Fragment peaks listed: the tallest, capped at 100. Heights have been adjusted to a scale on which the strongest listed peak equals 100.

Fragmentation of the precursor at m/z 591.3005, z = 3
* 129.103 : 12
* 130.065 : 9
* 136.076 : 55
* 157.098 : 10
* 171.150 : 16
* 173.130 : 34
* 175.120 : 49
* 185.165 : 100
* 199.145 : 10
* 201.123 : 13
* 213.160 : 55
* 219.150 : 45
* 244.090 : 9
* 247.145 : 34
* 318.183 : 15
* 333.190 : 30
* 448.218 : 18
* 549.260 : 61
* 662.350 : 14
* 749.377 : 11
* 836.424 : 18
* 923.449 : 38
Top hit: VFAAYPSLSSSITDASR
Estimated confidence: 0.99
Other contenders: none in contention
Modifications: none
Elemental formula: C78H122N20O27
Bond coverage: 10 of 16
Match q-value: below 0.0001
Observed mass: 1770.880 Da
Order not shown by the fragments: V1-F2, A4-L8, A15-S16
Peak assignments:
136.076 Y immonium
173.130 SL-CO internal
175.120 y1
201.123 SL internal
219.150 a2
247.145 b2
318.183 b3
333.190 y3
448.218 y4
549.260 y5
662.350 y6
749.377 y7
836.424 y8
923.449 y9

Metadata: Taxonomy: Microbacterium sp. Conditions of this sample: strain: HG3. Digestion of the proteins employed trypsin. Measured on Q Exactive HF.